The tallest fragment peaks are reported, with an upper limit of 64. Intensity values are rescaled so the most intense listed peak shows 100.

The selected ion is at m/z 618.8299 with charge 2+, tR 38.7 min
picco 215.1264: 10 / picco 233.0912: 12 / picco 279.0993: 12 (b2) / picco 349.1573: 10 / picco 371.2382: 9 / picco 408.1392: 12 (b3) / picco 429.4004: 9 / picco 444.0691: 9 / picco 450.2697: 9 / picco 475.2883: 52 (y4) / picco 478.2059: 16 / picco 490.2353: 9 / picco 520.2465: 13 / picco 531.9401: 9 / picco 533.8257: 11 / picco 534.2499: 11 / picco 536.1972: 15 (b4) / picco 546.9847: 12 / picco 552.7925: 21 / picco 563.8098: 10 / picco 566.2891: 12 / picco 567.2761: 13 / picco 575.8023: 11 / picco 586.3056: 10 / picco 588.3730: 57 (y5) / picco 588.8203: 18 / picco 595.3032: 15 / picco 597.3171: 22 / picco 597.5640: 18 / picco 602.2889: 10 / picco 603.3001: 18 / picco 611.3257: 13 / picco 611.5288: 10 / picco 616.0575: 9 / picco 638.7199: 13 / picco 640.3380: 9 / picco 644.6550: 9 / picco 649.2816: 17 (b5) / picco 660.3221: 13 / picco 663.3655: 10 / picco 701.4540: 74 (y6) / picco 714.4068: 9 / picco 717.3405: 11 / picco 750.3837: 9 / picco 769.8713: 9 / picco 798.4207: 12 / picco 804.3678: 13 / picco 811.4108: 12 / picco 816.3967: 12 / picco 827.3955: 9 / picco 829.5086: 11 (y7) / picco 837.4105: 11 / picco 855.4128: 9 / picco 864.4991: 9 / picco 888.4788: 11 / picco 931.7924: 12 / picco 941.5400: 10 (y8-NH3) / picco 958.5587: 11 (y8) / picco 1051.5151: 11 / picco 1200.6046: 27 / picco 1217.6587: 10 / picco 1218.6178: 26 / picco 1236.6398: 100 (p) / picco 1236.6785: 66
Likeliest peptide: YDEQLISQIK
Assignment confidence: 99%
Mods: none; Molecular formula: C55H89N13O19; Precursor error: +4.4 ppm; Bonds covered: 5 of 9; Protein's organism: Bos taurus; Residues the ladder does not order: Y1-D2, S7-K10

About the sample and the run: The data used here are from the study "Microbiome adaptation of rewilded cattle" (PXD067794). The sample was taken from Bos taurus. Sample conditions: material: feces; setting: rewilded free-ranging herd, forest and coastal foraging; extract: microbial cell protein, in-gel tryptic digest. Protein cleavage by trypsin. The experiment used timsTOF Pro as its mass spectrometer.